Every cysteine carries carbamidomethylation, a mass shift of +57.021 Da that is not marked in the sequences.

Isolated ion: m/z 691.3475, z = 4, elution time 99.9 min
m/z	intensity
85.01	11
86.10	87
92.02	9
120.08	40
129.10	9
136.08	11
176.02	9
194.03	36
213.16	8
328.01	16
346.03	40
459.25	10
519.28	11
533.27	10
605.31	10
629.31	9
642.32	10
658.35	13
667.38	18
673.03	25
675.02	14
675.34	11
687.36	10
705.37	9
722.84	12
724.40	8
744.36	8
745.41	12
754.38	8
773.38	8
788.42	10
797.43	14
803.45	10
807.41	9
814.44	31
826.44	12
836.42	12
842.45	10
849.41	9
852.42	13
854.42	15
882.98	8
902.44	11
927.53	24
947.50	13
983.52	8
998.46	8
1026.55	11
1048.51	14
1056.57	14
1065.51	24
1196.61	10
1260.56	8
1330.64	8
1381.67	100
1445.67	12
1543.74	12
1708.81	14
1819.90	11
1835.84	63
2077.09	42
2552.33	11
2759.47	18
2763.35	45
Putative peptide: APITVANFIEYVNAGHYENTVFHR [80%]; APLTVANFIEYVNAGHYENTVFHR [10%]
Mass alone cannot separate the I and L versions.
Measured neutral mass: 2761.361 Da
Peaks accounted for, taking the likeliest candidate:
m/z 86.10: imm. L/I
m/z 1835.84: y15
m/z 120.08: imm. F
m/z 814.44: b8
m/z 1065.51: y8
m/z 927.53: b9
m/z 667.38: b7
m/z 797.43: b8-NH3
m/z 1056.57: b10
m/z 1048.51: y17^2
m/z 722.84: y12^2
m/z 1543.74: y13
m/z 136.08: imm. Y
m/z 902.44: y7
m/z 459.25: y3
m/z 1330.64: y11

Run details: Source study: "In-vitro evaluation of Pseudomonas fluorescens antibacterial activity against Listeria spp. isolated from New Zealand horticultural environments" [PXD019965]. Species of origin: Pseudomonas fluorescens. Conditions of this sample: material: cells; medium: BHI broth; time: 24 h growth; extract: whole-cell lysate, tryptic digest. The peptides come from proteins digested with trypsin. The mass spectrometer used for acquisition was TripleTOF 6600.